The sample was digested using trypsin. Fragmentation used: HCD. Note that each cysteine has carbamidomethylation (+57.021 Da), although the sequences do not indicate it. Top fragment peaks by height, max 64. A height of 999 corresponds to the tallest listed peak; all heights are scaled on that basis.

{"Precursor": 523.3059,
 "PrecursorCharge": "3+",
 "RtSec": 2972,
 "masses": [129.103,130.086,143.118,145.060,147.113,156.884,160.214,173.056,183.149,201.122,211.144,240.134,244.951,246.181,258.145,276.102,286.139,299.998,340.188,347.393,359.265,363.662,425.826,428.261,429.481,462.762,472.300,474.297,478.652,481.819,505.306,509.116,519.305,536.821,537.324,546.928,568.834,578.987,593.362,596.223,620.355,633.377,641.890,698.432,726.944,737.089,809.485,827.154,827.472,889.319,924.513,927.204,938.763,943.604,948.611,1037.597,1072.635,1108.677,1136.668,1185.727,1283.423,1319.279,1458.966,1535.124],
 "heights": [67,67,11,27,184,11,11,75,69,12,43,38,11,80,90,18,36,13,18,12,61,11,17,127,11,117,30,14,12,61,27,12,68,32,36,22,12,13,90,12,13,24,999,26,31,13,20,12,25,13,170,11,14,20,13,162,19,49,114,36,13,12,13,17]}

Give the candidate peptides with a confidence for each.
N[Deamidated]GIPLELRTVDLVK (0.99)

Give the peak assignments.
147.113 (y1) | 246.181 (y2) | 359.265 (y3) | 474.297 (y4) | 472.300 (y8++) | 1072.635 (y9) | 536.821 (y9++) | 1185.727 (y10) | 593.362 (y10++) | 641.890 (y11++) | 428.261 (y11+++) | 698.432 (y12++) | 726.944 (y13++) | 173.056 (b2) | 286.139 (b3) | 129.103 (y1-H2O) | 130.086 (y1-NH3) | 633.377 (y11-NH3++) | 145.060 (a2) | 258.145 (a3) | 183.149 (internal IP-CO) | 201.122 (internal TV) | 211.144 (internal IP) | 340.188 (internal PLE) | 537.324 (y9++ isotope)